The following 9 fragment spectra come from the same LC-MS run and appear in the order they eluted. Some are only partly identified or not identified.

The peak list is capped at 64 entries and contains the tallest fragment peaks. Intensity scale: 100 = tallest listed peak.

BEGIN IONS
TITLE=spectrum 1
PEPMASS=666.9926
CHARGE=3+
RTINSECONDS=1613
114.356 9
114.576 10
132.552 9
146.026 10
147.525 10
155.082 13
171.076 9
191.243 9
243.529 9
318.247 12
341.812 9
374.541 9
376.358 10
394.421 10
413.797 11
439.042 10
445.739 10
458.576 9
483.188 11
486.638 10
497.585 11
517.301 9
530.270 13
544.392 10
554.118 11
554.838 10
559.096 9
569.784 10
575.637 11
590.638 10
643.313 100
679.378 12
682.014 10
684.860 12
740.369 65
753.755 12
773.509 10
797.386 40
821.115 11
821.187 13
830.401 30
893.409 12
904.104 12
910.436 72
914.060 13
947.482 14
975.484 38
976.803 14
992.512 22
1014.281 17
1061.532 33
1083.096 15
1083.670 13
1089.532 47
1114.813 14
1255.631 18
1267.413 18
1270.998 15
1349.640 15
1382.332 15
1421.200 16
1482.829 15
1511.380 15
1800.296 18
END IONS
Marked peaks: 530.27 y5, 643.31 y6 +P(+15.99), 740.37 y7 +P, 797.39 y8 +G, 910.44 y9 +P(+15.99), 975.48 b8, 1089.53 b9 +N, 893.41 y9-NH3, 830.40 b6-NH3, 1061.53 a9
Putative peptide: (+229.16)-RGSMGEAGNP(+15.99)GPP(+15.99)GQP(+15.99)GR
Confidence: 0.40

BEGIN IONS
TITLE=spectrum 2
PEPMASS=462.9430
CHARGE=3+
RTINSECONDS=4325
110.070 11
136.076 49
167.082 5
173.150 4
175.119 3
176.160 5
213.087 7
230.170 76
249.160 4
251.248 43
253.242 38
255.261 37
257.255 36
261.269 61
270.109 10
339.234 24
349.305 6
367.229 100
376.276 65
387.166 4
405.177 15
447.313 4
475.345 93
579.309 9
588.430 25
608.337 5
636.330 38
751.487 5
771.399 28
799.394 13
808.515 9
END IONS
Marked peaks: 376.28 y1 +K(+229.16), 475.35 y2 +V, 588.43 y3 +I, 751.49 y4 +Y, 808.52 y5 +G, 367.23 b1 +(+229.16)-H, 579.31 b3 +PN(+0.98), 636.33 b4 +G, 799.39 b5 +Y, 339.23 a1, 608.34 a4, 771.40 a5, 213.09 int PN(+0.98), 270.11 int PN(+0.98)G, 110.07 immonium H, 136.08 immonium Y, 230.17 tag ion
Putative peptide: (+229.16)-HPN(+0.98)GYIVK(+229.16)
Confidence: 0.95

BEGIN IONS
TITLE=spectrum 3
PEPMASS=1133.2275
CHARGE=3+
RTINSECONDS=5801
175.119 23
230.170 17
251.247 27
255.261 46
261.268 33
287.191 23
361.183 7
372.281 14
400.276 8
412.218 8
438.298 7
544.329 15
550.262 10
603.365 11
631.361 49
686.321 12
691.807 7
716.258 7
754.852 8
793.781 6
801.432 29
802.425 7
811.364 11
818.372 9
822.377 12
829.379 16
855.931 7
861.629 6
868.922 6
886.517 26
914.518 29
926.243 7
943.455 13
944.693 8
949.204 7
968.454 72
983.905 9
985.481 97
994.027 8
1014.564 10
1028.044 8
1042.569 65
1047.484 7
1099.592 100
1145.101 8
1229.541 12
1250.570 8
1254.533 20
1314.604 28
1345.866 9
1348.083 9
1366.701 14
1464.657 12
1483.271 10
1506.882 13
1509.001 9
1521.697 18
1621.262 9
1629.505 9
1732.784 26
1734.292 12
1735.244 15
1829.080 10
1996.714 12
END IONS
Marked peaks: 175.12 y1 +R, 361.18 y3 +GE, 985.48 y9, 287.19 b1 +(+229.16)-G, 400.28 b2 +I, 544.33 b4 +SG, 631.36 b5 +S, 801.43 b7 +P(+15.99)G, 914.52 b8 +L, 1042.57 b9 +Q, 1099.59 b10 +G, 686.32 y6-NH3, 968.45 y9-NH3, 1521.70 y15-NH3, 818.37 y16-NH3 2+, 1732.78 y17-NH3, 372.28 a2, 603.37 a5, 886.52 a8, 412.22 int P(+15.99)GLQ, 550.26 int PP(+15.99)GPQG, 230.17 tag ion
Putative peptide: (+229.16)-GISGSP(+15.99)GLQGPP(+15.99)GPQGPNGPLGNDGPQGERGER
Confidence: 0.35

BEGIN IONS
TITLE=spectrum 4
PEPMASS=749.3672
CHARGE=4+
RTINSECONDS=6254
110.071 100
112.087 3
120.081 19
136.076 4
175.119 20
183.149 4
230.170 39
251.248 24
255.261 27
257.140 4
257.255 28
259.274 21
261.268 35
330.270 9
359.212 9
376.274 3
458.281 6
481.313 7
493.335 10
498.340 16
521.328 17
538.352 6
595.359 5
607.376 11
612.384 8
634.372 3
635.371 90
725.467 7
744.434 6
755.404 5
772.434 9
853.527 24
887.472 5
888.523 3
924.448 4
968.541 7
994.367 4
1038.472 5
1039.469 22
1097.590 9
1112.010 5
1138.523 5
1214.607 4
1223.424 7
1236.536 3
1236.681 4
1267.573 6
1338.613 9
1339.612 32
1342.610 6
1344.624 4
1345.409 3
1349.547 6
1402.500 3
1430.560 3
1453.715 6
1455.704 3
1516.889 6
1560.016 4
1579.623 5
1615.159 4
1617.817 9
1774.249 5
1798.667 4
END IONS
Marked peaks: 175.12 y1 +R, 498.34 y4 +PLL, 612.38 y5 +N, 725.47 y6 +I, 853.53 y7 +Q, 968.54 y8 +D, 1097.59 y9 +E, 1617.82 y13, 1038.47 y18 2+, 1112.01 y19 2+ +F, 521.33 b2 +K(+229.16)Y, 635.37 b3 +N, 772.43 b4 +H, 481.31 y4-NH3, 595.36 y5-NH3, 1236.68 y10-NH3, 1453.72 y12-NH3, 755.40 b4-NH3, 330.27 a1, 493.34 a2, 607.38 a3, 744.43 a4, 110.07 immonium H, 112.09 immonium R-NH3, 120.08 immonium F, 136.08 immonium Y, 230.17 tag ion
Putative peptide: K(+229.16)YNHFNDGGDFGC(+57.02)REDQINPLLR
Confidence: 0.75
Alternatives: (+229.16)-KYNHFNDGGDFGC(+57.02)REDQINPLLR 0.25
These differ only in where the modification sits.

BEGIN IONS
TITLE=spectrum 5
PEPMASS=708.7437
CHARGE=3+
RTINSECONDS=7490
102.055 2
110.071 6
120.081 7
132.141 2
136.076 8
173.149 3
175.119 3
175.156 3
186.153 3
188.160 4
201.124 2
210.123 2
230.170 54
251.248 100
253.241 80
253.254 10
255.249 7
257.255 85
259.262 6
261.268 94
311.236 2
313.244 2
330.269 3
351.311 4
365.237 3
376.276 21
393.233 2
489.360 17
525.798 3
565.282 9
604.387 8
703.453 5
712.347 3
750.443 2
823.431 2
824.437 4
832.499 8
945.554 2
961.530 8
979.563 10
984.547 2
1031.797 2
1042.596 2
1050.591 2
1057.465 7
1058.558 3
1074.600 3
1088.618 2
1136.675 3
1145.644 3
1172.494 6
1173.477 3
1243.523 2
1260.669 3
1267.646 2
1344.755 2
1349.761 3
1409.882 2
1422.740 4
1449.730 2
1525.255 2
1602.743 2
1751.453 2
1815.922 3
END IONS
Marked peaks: 376.28 y1 +K(+229.16), 489.36 y2 +L, 604.39 y3 +D, 703.45 y4 +V, 832.50 y5 +E, 961.53 y6 +E, 1145.64 y8 +AL, 1260.67 y9 +N(+0.98), 979.56 b4, 1050.59 b5 +A, 525.80 b5 2+, 102.06 immonium E, 136.08 immonium Y, 230.17 tag ion
Putative peptide: (+229.16)-K(+229.16)YNN(+0.98)ALEEVDLK(+229.16)
Confidence: 0.65
Alternatives: (+229.16)-K(+229.16)YN(+0.98)NALEEVDLK(+229.16) 0.20
These differ only in where the modification sits.

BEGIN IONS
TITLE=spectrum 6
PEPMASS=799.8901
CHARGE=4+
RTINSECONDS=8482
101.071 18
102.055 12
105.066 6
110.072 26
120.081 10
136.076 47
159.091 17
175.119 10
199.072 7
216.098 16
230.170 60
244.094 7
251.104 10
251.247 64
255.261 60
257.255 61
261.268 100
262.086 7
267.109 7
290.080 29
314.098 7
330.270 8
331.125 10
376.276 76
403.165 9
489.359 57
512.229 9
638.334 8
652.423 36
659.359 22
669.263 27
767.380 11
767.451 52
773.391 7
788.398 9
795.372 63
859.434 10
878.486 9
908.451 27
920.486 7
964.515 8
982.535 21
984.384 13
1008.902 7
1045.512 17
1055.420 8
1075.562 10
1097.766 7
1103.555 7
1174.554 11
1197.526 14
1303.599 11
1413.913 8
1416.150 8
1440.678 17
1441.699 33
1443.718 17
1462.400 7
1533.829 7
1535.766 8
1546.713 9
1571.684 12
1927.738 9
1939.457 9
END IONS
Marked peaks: 376.28 y1 +K(+229.16), 489.36 y2 +L, 652.42 y3 +Y, 767.45 y4 +D, 982.54 y6 +SQ, 290.08 b2 +C(+57.02)E, 403.17 b3 +I, 669.26 b5 +HE, 984.38 b7 +EW, 1055.42 b8 +A, 878.49 y5-NH3, 964.52 y6-H2O, 262.09 a2, 331.13 int SQD, 659.36 int GK(+229.16)ED, 101.07 immonium Q, 102.06 immonium E, 110.07 immonium H, 136.08 immonium Y, 159.09 immonium W, 230.17 tag ion
Putative peptide: C(+57.02)EIHEEWAEGK(+229.16)EDMLQSQDYLK(+229.16)
Confidence: 0.90

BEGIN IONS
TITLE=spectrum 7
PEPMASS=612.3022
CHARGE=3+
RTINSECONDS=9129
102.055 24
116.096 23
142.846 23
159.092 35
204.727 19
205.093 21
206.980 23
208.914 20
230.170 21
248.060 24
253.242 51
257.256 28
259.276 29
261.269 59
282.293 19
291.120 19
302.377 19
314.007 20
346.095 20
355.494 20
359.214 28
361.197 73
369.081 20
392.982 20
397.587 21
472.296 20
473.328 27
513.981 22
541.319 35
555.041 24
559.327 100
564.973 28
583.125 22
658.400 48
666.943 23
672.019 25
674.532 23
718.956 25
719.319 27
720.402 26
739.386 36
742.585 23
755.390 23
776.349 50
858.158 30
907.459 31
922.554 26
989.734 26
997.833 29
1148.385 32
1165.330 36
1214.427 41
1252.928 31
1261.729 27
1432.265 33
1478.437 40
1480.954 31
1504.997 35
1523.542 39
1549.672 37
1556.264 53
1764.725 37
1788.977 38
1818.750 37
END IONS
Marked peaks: 361.20 y2 +WR, 719.32 y5 +WGD, 776.35 y6 +G, 359.21 b1 +(+229.16)-E, 472.30 b2 +L, 559.33 b3 +S, 658.40 b4 +V, 541.32 b3-H2O, 102.06 immonium E, 159.09 immonium W, 230.17 tag ion
Putative peptide: (+229.16)-ELSVTN(+0.98)GQGWGDWR
Confidence: 0.85

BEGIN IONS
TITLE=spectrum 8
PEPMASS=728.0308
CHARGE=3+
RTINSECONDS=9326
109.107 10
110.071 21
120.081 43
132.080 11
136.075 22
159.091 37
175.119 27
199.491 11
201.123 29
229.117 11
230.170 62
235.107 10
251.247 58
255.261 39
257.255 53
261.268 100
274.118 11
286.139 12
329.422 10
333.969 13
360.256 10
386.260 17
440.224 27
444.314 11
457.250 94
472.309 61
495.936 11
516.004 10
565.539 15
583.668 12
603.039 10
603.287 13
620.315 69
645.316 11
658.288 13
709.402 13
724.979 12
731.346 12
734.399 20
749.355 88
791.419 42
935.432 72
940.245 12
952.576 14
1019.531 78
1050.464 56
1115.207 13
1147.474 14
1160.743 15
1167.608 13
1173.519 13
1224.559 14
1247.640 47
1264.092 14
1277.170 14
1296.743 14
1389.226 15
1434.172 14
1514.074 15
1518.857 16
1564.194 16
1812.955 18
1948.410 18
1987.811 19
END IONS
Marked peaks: 175.12 y1 +R, 457.25 y4 +PAN, 620.32 y5 +Y, 749.36 y6 +E, 935.43 y7 +W, 1050.46 y8 +D, 472.31 b2 +NK(+229.16), 734.40 b4 +FD, 791.42 b5 +G, 1019.53 b7 +LD, 1247.64 b9 +LD, 440.22 y4-NH3, 603.29 y5-NH3, 731.35 y6-H2O, 444.31 a2, 201.12 int LD-CO, 229.12 int LD, 286.14 int DGL, 120.08 immonium F, 136.08 immonium Y, 159.09 immonium W, 230.17 tag ion
Putative peptide: NK(+229.16)FDGLDLDWEYPANR
Confidence: 0.99

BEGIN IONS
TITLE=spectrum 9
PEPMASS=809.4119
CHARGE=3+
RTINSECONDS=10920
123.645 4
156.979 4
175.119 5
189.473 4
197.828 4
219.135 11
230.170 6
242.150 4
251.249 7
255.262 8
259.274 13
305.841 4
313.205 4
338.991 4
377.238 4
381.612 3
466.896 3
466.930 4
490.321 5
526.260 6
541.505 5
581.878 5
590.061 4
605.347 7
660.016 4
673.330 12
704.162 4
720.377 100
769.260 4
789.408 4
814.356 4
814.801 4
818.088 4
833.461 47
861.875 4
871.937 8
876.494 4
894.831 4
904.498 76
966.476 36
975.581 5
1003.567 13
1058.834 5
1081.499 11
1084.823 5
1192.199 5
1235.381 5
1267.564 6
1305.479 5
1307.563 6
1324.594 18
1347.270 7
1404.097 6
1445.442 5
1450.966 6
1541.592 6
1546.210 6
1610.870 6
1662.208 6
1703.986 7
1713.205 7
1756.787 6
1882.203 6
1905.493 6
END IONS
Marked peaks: 175.12 y1 +R, 526.26 y4 +TYS, 673.33 y5 +F, 966.48 y8 +GVH, 1081.50 y9 +N(+0.98), 1267.56 y11 +GE, 1324.59 y12 +G, 377.24 b1 +(+229.16)-F, 490.32 b2 +L, 605.35 b3 +D, 720.38 b4 +D, 833.46 b5 +I, 904.50 b6 +A, 1003.57 b7 +V, 1307.56 y12-NH3, 230.17 tag ion
Putative peptide: (+229.16)-FLDDIAVVGGEN(+0.98)GVHFTYSR
Confidence: 0.99

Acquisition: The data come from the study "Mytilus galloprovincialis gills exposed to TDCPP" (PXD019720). Origin (species): Mytilus galloprovincialis. Sample details: run type: fraction series; material: gills; mixed conditions: control, solvent control (acetone) and TDCPP 10 µg/L at 7 and 28 days; extract: high pH reversed-phase peptide fraction; fraction: fraction 4. Digestion was done with trypsin. Source instrument: LTQ Orbitrap Elite.